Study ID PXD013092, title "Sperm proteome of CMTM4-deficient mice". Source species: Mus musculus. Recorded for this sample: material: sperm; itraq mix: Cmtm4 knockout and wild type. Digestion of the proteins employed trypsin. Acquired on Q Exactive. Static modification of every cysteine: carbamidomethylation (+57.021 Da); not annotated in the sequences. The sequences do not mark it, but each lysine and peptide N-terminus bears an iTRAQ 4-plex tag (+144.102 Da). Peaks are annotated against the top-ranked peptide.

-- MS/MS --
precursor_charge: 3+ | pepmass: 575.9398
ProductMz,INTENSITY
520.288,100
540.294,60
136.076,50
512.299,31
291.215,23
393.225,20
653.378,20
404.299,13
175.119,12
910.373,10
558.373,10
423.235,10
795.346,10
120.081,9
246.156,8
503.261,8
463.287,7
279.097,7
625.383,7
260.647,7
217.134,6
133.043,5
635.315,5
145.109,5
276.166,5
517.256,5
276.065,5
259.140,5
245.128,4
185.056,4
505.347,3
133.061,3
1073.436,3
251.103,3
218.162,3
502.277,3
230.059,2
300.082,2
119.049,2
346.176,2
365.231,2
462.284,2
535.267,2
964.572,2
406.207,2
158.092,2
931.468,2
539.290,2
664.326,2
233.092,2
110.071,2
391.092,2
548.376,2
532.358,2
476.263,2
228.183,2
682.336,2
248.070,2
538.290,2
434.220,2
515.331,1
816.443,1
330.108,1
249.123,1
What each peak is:
- y1, 175.119
- y2, 276.166
- y3, 423.235
- y4, 520.288
- y4^2, 260.647
- y5, 635.315
- y6, 795.346
- y7, 910.373
- y8, 1073.436
- b1, 246.156
- b2, 393.225
- b3, 540.294
- b4, 653.378
- b5, 816.443
- b6, 931.468
- y1-NH3, 158.092
- y2-NH3, 259.140
- y3-NH3, 406.207
- y4-H2O, 502.277
- y4-NH3, 503.261
- a1, 218.162
- a2, 365.231
- a3, 512.299
- a4, 625.383
- internal PF-CO, 217.134
- internal PF, 245.128
- internal DC-CO, 248.070
- internal FT, 249.123
- internal YD-CO, 251.103
- internal DC, 276.065
- internal YD, 279.097
- internal PFT, 346.176
- internal DCD, 391.092
- imm. F, 120.081
- imm. C(cam), 133.043
- imm. Y, 136.076
- intact tag, 145.109
Suggested sequence: TFFIYDCDPFTR, probability 99%
Modified residues: only the fixed ones
Chemical formula: C78[13C]3H112N17[15N]O22S
Mass error: -0.8 ppm
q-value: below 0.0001
Organism: Mus musculus